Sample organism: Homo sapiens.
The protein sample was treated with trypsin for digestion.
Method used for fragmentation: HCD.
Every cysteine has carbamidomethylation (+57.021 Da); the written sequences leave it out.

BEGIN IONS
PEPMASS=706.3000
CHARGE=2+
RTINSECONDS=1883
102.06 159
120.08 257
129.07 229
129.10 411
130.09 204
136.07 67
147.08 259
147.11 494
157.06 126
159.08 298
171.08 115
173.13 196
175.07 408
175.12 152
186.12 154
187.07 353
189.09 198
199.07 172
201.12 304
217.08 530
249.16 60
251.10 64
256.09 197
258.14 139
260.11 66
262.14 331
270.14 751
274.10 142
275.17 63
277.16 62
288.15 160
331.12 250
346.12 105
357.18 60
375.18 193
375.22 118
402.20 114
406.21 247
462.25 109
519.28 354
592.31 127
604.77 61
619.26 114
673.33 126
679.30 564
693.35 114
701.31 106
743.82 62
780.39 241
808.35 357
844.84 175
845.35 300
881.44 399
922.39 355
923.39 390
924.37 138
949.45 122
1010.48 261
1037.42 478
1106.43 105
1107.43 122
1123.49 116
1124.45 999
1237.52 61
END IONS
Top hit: SSLSN[Deamidated]NECGSLDK [0.50] / SSLSNN[Deamidated]ECGSLDK [0.50]
From protein: Telomere-associated protein RIF1 (RIF1, Q5UIP0)
Peak identities (top candidate): 102.06 -> E immonium | 129.10 -> y1-H2O | 130.09 -> y1-NH3 | 147.08 -> a2 | 147.11 -> y1 | 157.06 -> b2-H2O | 173.13 -> internal SL-CO | 175.07 -> b2 | 201.12 -> internal SL | 258.14 -> internal GSL | 262.14 -> y2 | 270.14 -> b3-H2O | 288.15 -> b3 | 357.18 -> b4-H2O | 375.18 -> b4 | 375.22 -> y3 | 462.25 -> y4 | 519.28 -> y5 | 619.26 -> y11^2+ | 679.30 -> y6 | 808.35 -> y7 | 922.39 -> y8 | 923.39 -> y8 isotope | 1037.42 -> y9 | 1106.43 -> y10-H2O | 1107.43 -> y10-NH3 | 1124.45 -> y10 | 1237.52 -> y11